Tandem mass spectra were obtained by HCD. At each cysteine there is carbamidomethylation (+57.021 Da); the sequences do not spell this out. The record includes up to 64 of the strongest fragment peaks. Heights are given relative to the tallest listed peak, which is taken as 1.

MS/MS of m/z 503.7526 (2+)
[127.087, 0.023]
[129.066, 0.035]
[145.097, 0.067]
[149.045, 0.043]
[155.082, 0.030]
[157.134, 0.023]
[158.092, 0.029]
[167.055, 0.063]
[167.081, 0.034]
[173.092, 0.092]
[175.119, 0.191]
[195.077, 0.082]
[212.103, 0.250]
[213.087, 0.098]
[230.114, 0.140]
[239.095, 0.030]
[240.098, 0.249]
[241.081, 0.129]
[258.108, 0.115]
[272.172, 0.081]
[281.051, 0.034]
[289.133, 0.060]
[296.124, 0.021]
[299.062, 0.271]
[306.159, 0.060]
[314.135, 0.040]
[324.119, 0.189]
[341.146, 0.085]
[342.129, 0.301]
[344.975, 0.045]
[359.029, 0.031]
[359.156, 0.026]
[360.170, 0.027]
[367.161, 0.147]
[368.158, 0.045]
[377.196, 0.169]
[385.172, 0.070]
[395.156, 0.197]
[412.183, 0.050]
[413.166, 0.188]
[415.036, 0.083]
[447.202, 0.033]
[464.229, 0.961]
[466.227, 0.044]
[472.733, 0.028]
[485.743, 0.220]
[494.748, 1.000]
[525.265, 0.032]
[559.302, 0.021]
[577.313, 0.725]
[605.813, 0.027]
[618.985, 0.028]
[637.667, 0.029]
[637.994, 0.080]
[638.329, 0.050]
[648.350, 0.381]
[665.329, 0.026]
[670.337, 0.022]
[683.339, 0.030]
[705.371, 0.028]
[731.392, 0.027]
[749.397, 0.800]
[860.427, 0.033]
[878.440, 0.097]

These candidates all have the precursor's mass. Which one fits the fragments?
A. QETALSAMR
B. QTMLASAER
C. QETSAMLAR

A
Matched ions (b and y): 10 for A, 3 for B and 6 for C.

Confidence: 99%
Peaks accounted for: 145.097: internal TA-CO, 155.082: internal TA-H2O, 158.092: y1-NH3, 173.092: internal TA, 175.119: y1, 230.114: a2, 240.098: b2-H2O, 241.081: b2-NH3, 258.108: b2, 289.133: y2-NH3, 306.159: y2, 341.146: b3-H2O, 342.129: b3-NH3, 359.156: b3, 360.170: y3-NH3, 377.196: y3, 412.183: b4-H2O, 413.166: b4-NH3, 447.202: y4-NH3, 464.229: y4, 494.748: parent-H2O 2+, 525.265: b5-H2O, 559.302: y5-H2O, 577.313: y5, 648.350: y6, 683.339: b7-H2O, 731.392: y7-H2O, 749.397: y7, 860.427: y8-H2O, 878.440: y8